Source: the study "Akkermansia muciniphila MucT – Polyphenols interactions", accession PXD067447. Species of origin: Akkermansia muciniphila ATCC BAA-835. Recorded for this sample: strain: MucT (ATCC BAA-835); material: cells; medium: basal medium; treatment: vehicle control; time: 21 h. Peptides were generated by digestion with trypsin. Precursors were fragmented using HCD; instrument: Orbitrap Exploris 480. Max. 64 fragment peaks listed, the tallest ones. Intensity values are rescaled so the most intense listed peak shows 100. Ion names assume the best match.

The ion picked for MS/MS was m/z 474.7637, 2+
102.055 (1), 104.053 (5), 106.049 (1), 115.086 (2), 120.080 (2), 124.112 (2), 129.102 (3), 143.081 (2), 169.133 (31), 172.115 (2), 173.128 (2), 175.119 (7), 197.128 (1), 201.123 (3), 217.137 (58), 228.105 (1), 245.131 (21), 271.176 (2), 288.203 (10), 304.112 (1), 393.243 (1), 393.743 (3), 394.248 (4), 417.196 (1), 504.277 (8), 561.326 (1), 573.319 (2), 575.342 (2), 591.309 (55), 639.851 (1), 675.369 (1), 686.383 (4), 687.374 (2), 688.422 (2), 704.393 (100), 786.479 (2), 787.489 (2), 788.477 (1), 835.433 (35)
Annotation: 704.393 is y(6)+, 217.137 is a(2)+, 591.309 is y(5)+, 835.433 is y(7)+, 245.131 is b(2)+, 288.203 is y(2)+, 504.277 is y(4)+, 175.119 is y(1)+, 104.053 is imm M, 686.383 is y(6)-H2O+, 201.123 is int IS, 271.176 is y(2)-NH3+, 173.128 is int IS-CO, 417.196 is int ISSE, 304.112 is int SSE, 102.055 is imm E
Best hit: IMISSELR (0.99)
Mods: none | Elemental formula: C40H73N11O13S | Calculated mass: 947.5110 Da | Precursor error: +1.9 ppm | From protein: D-ribose pyranase (Amuc_2159, B2UPT8) | Position in protein: 89-96 | Order taken from the database: S5-E6